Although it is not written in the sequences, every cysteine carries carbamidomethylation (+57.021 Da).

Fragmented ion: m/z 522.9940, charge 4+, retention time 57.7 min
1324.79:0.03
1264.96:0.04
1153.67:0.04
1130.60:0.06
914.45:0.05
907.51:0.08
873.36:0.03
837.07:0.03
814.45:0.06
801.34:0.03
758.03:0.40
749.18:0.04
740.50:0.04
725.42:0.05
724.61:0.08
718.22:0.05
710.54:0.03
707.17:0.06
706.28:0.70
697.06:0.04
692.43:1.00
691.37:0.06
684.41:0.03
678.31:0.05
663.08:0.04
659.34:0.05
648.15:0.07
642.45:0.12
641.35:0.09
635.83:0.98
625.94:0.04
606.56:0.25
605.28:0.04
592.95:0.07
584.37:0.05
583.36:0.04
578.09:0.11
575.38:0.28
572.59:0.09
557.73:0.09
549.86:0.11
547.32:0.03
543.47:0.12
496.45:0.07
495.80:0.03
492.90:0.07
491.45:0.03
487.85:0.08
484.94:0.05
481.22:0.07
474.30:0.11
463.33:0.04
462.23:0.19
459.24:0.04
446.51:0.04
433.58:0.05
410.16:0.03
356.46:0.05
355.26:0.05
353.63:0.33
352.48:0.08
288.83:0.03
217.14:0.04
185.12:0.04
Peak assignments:
353.63  y6 2+ or b7 2+
459.24  b5
462.23  y14 3+
543.47  b12 2+
635.83  b14 2+
692.43  y14 2+ or b15 2+
706.28  y6 or b7
873.36  y17 2+
Best hit: QASGDSCGAPGPANISGRMQK
Probability: 90%
PTMs: only the fixed ones
Molecular formula: C82H137N29O31S2
Monoisotopic mass: 2087.9477 Da
Bonds covered: 5 of 20
Source protein: Signal peptide peptidase-like 3 (SPPL3, Q8TCT6)
Organism: Homo sapiens
Observed mass: 2087.947 Da

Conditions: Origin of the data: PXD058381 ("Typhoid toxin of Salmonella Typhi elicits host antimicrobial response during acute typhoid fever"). Sampled organism(s): Homo sapiens. Conditions of this sample: material: blood plasma, immunodepleted of 14 abundant proteins. The peptides come from proteins digested with trypsin. Precursors were fragmented using CID; instrument: LTQ Orbitrap Elite. Low-resolution MS/MS; allow 0.5 m/z on fragment masses.